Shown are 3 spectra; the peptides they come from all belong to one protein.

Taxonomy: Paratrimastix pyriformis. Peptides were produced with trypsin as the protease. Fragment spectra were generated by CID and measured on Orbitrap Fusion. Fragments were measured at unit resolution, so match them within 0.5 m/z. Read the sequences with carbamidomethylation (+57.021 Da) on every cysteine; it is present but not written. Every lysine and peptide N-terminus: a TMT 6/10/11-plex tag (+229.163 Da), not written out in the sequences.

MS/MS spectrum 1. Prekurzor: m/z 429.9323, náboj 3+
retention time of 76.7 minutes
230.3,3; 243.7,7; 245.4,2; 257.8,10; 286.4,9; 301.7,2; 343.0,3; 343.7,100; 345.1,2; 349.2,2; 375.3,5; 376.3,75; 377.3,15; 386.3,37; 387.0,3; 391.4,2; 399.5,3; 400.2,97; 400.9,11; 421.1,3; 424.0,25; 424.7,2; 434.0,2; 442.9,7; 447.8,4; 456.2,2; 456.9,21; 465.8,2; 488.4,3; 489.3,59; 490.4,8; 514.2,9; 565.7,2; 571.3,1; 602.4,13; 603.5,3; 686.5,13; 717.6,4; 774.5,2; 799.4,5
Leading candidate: FHGDLLK, near certain, 99%
Peak identities:
* 343.7 = b4 2+
* 400.2 = b5 2+
* 376.3 = y1
* 489.3 = y2
* 424.0 = parent-H2O 3+
* 602.4 = y3
* 686.5 = b4
* 257.8 = b2 2+
* 514.2 = b2
* 286.4 = b3 2+
* 490.4 = y2 isotope
* 799.4 = b5
* 717.6 = y4
* 603.5 = y3 isotope
* 456.2 = y6 2+
* 774.5 = y5
* 301.7 = y3 2+
* 245.4 = y2 2+

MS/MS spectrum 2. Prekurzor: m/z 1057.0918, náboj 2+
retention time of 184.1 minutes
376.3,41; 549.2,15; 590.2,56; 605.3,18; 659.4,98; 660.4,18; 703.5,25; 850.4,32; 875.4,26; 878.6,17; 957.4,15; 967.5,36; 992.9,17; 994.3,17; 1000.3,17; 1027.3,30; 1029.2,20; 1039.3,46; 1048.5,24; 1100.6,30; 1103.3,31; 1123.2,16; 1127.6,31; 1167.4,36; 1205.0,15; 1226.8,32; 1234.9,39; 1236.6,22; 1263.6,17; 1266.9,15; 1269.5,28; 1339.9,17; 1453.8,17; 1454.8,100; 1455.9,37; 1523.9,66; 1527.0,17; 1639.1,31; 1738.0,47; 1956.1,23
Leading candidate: MNDIFYNVIDALVK, near certain, 99%
Peak identities:
* 1454.8 = b10
* 659.4 = y4
* 1523.9 = y11
* 590.2 = b3
* 1738.0 = b13
* 376.3 = y1
* 1455.9 = b10 isotope
* 850.4 = b5
* 1226.8 = b8
* 1127.6 = b7
* 1639.1 = y12
* 1100.6 = y8
* 703.5 = b4
* 660.4 = y4 isotope
* 1263.6 = y9
* 1339.9 = b9

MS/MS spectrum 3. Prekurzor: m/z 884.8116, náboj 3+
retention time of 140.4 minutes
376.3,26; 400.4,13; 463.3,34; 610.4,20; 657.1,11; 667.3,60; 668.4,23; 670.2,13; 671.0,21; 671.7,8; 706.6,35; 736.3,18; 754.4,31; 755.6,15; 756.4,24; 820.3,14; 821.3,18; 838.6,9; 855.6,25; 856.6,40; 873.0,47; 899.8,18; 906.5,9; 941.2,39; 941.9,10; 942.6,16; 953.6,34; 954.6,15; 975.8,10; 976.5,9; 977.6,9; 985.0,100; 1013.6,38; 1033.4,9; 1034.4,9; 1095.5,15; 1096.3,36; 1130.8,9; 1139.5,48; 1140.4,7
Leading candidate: AVPVANTAPMMVVEASTSGFSK, near certain, 99%
Peak identities:
* 667.3 = y4
* 1139.5 = b21 2+
* 941.2 = b17-H2O 2+
* 1013.6 = y8
* 706.6 = b12 2+
* 953.6 = b8
* 463.3 = y2
* 754.4 = y5
* 376.3 = y1
* 855.6 = y6
* 668.4 = y4 isotope
* 671.0 = y11 2+
* 610.4 = y3
* 736.3 = y12 2+ or y5-H2O
* 899.8 = b16 2+
* 942.6 = y7
* 1095.5 = b20 2+
* 954.6 = b8 isotope
* 820.3 = b14 2+
* 400.4 = b2
* 657.1 = b11 2+

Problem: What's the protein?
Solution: CYRIA/CYRIB Rac1 binding domain-containing protein (PAPYR_10891, A0ABQ8UC67).

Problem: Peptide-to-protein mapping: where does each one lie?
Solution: AVPVANTAPMMVVEASTSGFSK (15-36), MNDIFYNVIDALVK (123-136), FHGDLLK (1150-1156).

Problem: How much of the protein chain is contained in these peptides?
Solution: 3% of the sequence (43 out of 1400 residues).